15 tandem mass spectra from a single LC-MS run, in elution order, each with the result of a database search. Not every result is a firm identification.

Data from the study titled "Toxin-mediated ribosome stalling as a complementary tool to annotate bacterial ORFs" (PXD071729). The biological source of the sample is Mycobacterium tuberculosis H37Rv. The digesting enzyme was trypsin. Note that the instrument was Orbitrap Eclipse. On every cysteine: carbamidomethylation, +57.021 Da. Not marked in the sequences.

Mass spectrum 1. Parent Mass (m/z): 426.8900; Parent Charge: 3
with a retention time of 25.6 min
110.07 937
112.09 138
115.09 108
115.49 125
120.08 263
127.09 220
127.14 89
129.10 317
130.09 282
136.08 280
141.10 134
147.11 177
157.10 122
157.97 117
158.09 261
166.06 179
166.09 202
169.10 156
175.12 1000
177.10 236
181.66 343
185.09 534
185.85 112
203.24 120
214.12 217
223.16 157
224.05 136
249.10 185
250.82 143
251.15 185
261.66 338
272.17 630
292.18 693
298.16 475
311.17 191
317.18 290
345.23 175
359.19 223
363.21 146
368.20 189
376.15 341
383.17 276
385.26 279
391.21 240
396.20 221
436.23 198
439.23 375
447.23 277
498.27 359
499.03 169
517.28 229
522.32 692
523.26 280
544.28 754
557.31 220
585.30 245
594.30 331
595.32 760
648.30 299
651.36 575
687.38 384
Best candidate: APAAQPAQPGSAGR, highly likely
Identified fragments:
immonium R-NH3	112.09
a2	141.10
y1-NH3	158.09
b2	169.10
y1	175.12
b4	311.17
PAAQ internal	368.20
b5	439.23
y5	447.23
y6	544.28

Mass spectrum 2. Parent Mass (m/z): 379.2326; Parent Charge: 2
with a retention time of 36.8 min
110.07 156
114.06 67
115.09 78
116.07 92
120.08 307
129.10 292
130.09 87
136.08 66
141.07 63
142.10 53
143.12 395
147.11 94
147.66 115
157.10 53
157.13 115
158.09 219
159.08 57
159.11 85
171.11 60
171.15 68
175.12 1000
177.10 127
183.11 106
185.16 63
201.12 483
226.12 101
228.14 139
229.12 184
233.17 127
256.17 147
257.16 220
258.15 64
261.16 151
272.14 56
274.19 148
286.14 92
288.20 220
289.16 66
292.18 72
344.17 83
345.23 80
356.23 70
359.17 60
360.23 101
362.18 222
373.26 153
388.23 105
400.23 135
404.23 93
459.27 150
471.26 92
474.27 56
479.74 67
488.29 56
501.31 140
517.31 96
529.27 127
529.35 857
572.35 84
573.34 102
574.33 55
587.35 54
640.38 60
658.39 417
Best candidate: VEGVVVR, almost certain
Identified fragments:
GV-CO internal	129.10
GV internal	157.10
y1-NH3	158.09
y1	175.12
a2	201.12
b2	229.12
GVV internal	256.17
y2-NH3	257.16
a3	258.15
y2	274.19
b3	286.14
y3-NH3	356.23
y3	373.26
y5	529.35
y6-H2O	640.38
y6	658.39

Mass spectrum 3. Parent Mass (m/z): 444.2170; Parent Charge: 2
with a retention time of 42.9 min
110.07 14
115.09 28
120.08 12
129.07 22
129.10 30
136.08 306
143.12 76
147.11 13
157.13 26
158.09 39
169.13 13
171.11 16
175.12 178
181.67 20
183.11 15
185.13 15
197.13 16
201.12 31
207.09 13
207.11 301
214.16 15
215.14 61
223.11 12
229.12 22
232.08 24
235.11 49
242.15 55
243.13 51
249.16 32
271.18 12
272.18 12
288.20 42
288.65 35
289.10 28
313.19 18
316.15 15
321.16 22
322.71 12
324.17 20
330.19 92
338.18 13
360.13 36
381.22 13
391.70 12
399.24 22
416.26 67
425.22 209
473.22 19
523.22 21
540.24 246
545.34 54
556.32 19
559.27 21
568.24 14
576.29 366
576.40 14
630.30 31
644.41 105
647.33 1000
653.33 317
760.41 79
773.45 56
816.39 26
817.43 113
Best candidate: AYIDSYR, almost certain
Identified fragments:
immonium Y	136.08
y1-NH3	158.09
y1	175.12
a2	207.11
b2	235.11
IDS internal	316.15
y2-NH3	321.16
y2	338.18
y3	425.22
y4-NH3	523.22
y4	540.24
y5	653.33
y6	816.39
Apparently also in the isolation window: AGIACQLR/2 at m/z 444.74, with b2 129.07, b3 242.15, y2 288.20, b4 313.19, y3 416.26, b5 473.22, y4 576.29, y5 647.33, y6 760.41, y7 817.43

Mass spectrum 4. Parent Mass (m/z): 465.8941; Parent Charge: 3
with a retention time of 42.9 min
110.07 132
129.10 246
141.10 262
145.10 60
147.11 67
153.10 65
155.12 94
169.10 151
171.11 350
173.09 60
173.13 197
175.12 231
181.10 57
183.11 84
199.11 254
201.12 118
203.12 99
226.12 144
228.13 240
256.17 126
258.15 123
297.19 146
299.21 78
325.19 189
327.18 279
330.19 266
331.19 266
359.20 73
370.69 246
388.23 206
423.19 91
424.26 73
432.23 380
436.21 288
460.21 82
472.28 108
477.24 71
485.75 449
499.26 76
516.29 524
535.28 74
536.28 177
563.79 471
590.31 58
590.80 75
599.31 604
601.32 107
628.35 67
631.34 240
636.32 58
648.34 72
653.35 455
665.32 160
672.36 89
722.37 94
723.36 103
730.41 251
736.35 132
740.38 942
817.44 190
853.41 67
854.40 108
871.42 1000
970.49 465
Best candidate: SKDEVTAELM[Oxidation]EK, highly likely
Identified fragments:
y1-H2O	129.10
y1	147.11
b2-NH3	199.11
y2-H2O	258.15
y3-CH4SO	359.20
y3	423.19
b4	460.21
y4-CH4SO	472.28
y4	536.28
y5-CH4SO	601.32
y5	665.32
y6-CH4SO	672.36
y6	736.35
Apparently also in the isolation window: TPAGVVMSHQNVR/3 at m/z 465.91, with y1 175.12, y3 388.23, y4 516.29, y5 653.35, y6 740.38, y7 871.42, y8 970.49

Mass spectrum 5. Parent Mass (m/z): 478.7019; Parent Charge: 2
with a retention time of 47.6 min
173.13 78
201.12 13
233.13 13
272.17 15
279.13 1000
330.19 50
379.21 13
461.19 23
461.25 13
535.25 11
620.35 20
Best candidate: NCFADMAK, about even
Identified fragments:
y2-NH3	201.12
y5	535.25

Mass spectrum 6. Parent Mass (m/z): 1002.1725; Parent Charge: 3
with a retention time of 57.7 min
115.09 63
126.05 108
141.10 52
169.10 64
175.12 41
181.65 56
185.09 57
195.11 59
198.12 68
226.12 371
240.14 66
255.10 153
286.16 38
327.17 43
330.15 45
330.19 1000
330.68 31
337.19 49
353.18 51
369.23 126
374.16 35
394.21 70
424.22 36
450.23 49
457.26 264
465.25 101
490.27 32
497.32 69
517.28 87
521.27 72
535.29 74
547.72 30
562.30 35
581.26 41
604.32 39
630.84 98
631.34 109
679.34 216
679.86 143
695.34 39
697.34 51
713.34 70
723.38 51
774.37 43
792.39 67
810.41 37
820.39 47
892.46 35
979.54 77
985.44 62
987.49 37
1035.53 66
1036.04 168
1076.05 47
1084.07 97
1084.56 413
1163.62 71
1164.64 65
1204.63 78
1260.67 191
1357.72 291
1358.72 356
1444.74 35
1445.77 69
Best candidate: [Acetyl]-TETPQPAAPPPSAATTSPPPSPQQEKPPR, highly likely
Identified fragments:
y1	175.12
PAA internal	240.14
b2-H2O	255.10
TPQ internal	327.17
PAAP internal	337.19
PPSA internal	353.18
y3	369.23
b3	374.16
PQPA internal	394.21
TPQP internal	424.22
PPPSA internal	450.23
PQPAA internal	465.25
y8 2+	490.27
y4	497.32
PPPSAA internal	521.27
PQPAAP internal	562.30
b5-H2O	581.26
y11 2+	630.84
y11 2+ iso1	631.34
b8-H2O	820.39
y8	979.54
y20 2+	1035.53
y21 2+	1084.07
y10	1163.62
y11	1260.67
y12	1357.72
y12 iso1	1358.72
y13	1444.74

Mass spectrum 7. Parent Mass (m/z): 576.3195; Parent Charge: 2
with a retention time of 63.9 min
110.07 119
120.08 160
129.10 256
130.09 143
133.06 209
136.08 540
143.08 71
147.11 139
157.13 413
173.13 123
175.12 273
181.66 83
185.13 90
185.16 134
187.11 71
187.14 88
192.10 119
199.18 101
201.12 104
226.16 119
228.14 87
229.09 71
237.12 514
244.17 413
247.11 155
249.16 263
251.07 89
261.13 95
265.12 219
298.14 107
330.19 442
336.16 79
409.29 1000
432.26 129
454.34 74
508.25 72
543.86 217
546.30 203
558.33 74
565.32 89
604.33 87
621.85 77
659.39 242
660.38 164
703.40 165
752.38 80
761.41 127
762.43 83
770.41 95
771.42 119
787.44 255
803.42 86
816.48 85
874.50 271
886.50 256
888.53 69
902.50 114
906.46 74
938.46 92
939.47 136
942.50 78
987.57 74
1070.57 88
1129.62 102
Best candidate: TYAIVVADATK, almost certain
Identified fragments:
y1-H2O	129.10
y1-NH3	130.09
immonium Y	136.08
y1	147.11
a2	237.12
b2-H2O	247.11
b2	265.12
b3	336.16
y6	604.33
y7	703.40
y8	816.48

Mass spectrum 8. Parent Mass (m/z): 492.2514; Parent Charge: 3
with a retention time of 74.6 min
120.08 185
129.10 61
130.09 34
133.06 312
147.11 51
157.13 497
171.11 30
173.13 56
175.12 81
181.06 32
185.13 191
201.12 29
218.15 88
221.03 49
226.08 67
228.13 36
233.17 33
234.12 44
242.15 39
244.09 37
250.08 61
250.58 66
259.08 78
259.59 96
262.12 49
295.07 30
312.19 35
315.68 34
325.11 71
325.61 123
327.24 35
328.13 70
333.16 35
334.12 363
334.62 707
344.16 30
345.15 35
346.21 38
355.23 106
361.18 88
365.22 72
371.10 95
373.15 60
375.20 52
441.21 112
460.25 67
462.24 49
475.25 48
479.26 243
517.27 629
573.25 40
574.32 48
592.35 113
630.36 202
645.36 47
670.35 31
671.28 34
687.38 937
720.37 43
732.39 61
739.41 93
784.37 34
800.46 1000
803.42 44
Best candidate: SDIDAAVASAVEAQK, highly likely
Identified fragments:
y1-H2O	129.10
y1-NH3	130.09
y1	147.11
y3	346.21
y4	475.25
b6	573.25
y5	574.32
y6	645.36
y7	732.39
y8	803.42
Apparently also in the isolation window: AILGIGVGER/2 at m/z 492.80, with y1 175.12, b2 185.13, b4 355.23, y3 361.18, y4 460.25, y5 517.27, y6 630.36, y7 687.38, y8 800.46

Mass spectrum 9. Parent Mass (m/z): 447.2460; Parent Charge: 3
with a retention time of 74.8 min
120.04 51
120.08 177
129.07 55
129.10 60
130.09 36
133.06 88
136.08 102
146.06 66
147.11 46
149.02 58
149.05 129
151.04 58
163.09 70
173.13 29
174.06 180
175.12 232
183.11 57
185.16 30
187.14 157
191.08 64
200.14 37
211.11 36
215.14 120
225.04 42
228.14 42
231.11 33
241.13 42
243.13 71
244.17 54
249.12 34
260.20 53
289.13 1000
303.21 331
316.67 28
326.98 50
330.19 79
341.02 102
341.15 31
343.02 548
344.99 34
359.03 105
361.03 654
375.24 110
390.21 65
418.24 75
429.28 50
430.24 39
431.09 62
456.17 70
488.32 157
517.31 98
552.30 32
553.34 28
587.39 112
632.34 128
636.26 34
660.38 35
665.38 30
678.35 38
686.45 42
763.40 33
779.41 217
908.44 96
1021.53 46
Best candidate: DPENPTVVLTVR, highly likely
Identified fragments:
y1	175.12
y3	375.24
b4	456.17
y4	488.32
y5	587.39
b6-H2O	636.26
y6	686.45

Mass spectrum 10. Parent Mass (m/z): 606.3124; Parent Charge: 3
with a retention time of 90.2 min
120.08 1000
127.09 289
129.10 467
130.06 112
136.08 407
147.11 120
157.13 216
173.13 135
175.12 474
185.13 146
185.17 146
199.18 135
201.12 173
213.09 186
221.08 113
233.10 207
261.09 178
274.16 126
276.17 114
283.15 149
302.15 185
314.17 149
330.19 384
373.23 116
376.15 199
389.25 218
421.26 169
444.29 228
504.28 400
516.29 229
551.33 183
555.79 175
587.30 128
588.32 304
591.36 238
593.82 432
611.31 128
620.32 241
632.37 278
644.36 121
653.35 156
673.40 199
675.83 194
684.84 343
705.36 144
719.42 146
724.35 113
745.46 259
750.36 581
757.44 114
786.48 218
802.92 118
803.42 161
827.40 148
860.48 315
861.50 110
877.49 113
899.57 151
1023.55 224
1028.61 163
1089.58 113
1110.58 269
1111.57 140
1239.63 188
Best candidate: GVPDYVPPDSAQFVAVR, highly likely
Identified fragments:
immonium F	120.08
a2	129.10
immonium Y	136.08
y1	175.12
PDY internal	376.15
y4	444.29
y5	591.36
y11 2+	593.82
y6	719.42
y8	877.49
y10	1089.58
Apparently also in the isolation window: AIEILQTGVIR/2 at m/z 606.87, with b2 185.13, b3 314.17, y6 673.40, y7 786.48, y8 899.57, y9 1028.61

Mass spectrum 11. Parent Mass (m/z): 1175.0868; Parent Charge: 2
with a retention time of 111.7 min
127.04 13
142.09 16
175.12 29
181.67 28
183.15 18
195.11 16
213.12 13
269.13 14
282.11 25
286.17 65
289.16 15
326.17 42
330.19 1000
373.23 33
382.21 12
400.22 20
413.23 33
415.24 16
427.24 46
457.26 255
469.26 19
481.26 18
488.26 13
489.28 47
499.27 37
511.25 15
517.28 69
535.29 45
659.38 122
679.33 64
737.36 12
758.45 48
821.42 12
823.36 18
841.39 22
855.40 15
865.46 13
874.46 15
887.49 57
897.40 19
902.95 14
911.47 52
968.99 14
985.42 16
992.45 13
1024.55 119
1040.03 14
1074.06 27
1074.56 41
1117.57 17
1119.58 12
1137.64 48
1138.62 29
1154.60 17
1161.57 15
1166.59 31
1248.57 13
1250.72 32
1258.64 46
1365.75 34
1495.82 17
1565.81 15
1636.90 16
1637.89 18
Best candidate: DSPLDGQAAEDLLHEVGITVNR, almost certain
Identified fragments:
y1	175.12
b3-H2O	282.11
y2	289.16
PLD internal	326.17
y4	489.28
PLDGQ internal	511.25
y6	659.38
y7	758.45
y16-NH3 2+	874.46
y8	887.49
y17-NH3 2+	902.95
y17 2+	911.47
y18 2+	968.99
y9	1024.55
y20 2+	1074.06
y20 2+ iso1	1074.56
y21 2+	1117.57
y10	1137.64
precursor-NH3 2+	1166.59
y11	1250.72
y12	1365.75
y14	1565.81

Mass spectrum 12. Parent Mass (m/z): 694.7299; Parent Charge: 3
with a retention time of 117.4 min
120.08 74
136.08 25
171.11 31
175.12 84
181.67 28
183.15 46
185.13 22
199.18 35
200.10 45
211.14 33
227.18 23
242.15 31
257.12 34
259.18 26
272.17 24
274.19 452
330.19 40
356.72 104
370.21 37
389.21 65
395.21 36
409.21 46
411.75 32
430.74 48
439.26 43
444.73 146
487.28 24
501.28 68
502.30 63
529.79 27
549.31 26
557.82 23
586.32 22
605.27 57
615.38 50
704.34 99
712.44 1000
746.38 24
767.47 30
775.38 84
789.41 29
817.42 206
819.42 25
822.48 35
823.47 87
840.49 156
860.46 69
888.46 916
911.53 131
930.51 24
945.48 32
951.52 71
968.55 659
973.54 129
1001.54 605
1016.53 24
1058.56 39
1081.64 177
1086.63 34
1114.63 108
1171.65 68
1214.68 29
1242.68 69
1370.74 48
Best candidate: AFRDDVLAILGAQPLIDVR, almost certain
Identified fragments:
immonium F	120.08
LG internal	171.11
y1	175.12
PL-CO internal	183.15
LA internal	185.13
IL-CO internal	199.18
AQ internal	200.10
PL internal	211.14
IL internal	227.18
LGA internal	242.15
GAQ internal	257.12
y2	274.19
y6 2+	356.72
LGAQ internal	370.21
y3	389.21
b7 2+	409.21
y7-H2O 2+	411.75
PLID internal	439.26
b8 2+	444.73
b9 2+	501.28
y4	502.30
b10-NH3 2+	549.31
b10 2+	557.82
b11 2+	586.32
b5	605.27
y5	615.38
b6	704.34
y6	712.44
b7	817.42
y7-H2O	822.48
y7-NH3	823.47
y7	840.49
a8	860.46
b8	888.46
y8	911.53
y9-NH3	951.52
y9	968.55
a9	973.54
b9	1001.54
y10	1081.64
a10	1086.63
b10	1114.63
b11	1171.65
b12	1242.68
b13	1370.74

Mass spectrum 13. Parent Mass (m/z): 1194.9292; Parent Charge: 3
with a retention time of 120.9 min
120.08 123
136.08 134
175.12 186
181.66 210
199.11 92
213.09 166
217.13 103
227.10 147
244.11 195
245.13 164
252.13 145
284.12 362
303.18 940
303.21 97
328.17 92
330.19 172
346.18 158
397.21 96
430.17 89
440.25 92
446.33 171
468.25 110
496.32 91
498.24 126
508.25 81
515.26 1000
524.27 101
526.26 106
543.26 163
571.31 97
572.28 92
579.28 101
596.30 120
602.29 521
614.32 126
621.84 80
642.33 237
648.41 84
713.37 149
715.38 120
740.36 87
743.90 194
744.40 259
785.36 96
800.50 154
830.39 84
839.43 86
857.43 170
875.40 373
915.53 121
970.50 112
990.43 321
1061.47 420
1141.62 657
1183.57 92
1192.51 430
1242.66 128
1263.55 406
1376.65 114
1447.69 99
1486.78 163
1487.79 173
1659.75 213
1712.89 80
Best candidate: LGIGPPITDGFYYDFDVPEPFTPEDLAALEKR, highly likely
Identified fragments:
immonium F	120.08
immonium Y	136.08
y1	175.12
y2	303.21
y10 2+	571.31
y11 2+	621.84
b7	648.41
y13 2+	743.90
y13 2+ iso1	744.40
y7	800.50
y8	915.53
y10	1141.62
y11	1242.66
y13	1486.78
y13 iso1	1487.79
y15	1712.89
Apparently also in the isolation window: GWIDAVASGLGSSPATIIVEPDALAMADCLSPDQR/3 at m/z 1195.25, with b2 244.11, y2 303.18, y4 515.26, y5 602.29, b6 642.33, b7 713.37, y6 715.38, y7 875.40, b10 970.50, y8 990.43, y9 1061.47, y10 1192.51, y11 1263.55, y15 1659.75

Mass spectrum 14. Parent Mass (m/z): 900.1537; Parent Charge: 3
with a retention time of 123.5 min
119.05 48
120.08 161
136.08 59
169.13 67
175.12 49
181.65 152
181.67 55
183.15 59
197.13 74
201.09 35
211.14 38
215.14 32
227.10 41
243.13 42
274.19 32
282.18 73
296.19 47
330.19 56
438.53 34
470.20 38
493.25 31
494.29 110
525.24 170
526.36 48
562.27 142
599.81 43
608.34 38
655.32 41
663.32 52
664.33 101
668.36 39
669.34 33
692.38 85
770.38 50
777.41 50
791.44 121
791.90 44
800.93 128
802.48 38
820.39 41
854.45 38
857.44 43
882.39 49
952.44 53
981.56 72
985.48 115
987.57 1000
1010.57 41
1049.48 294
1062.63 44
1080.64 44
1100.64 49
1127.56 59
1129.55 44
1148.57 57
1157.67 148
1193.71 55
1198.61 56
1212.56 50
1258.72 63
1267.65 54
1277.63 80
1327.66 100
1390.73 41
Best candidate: GEATEQLRELAELTGIPVVTTLMAR, highly likely
Identified fragments:
y1	175.12
PVV internal	296.19
b5-H2O	470.20
y9 2+	494.29
b11 2+	599.81
b12-H2O 2+	655.32
b12 2+	664.33
y6	692.38
y7	791.44
y9	987.57
y10	1100.64
b10	1127.56
y11	1157.67
b11	1198.61
y12	1258.72
b12	1327.66

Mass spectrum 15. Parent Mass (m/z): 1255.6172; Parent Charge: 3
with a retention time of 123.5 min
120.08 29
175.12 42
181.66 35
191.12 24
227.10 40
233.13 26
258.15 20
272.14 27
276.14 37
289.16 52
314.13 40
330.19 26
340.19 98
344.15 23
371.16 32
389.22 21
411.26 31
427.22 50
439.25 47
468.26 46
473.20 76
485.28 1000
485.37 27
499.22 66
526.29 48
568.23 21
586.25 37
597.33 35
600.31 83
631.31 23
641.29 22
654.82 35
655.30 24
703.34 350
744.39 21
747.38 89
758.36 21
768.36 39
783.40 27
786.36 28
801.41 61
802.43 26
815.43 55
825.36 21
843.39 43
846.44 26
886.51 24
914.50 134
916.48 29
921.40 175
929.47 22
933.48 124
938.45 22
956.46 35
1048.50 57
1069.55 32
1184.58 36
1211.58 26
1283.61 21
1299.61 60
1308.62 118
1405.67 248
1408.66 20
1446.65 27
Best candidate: AFGISPELVPSGEQSSLGLLDDFPPYDSVFDPVNR, highly likely
Identified fragments:
immonium F	120.08
y1	175.12
a2	191.12
PE internal	227.10
GIS internal	258.15
y2-NH3	272.14
b3	276.14
y2	289.16
SPE internal	314.13
PEL internal	340.19
LDD internal	344.15
PSGE internal	371.16
b4	389.22
ISPE internal	427.22
PELV internal	439.25
y4-NH3	468.26
PPYD internal	473.20
y4	485.28
PSGEQ internal	499.22
PSGEQS internal	586.25
y5	600.31
y11 2+	654.82
y12 2+	703.34
y6	747.38
y13-NH3 2+	768.36
b8	815.43
y7	846.44
b9	914.50
y8	933.48
y9	1048.50
y11	1308.62
y12	1405.67